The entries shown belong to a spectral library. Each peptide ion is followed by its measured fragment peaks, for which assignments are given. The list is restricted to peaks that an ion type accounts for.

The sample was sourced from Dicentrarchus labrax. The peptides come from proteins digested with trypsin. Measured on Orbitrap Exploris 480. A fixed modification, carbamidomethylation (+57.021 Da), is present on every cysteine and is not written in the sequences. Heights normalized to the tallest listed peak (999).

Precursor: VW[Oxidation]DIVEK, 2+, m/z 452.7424
129.102 840 y1-H2O
130.086 276 y1-NH3
147.113 463 y1
258.145 276 y2-H2O
274.155 363 a2
276.155 365 y2
302.149 163 b2
328.188 153 int DIV
375.225 322 y3
394.204 276 y6-H2O²⁺
403.206 200 y6²⁺
431.193 237 int W[Oxidation]DI
488.307 267 y4
530.261 107 b4
603.334 999 y5
805.409 735 y6
Estimated probability: 0.90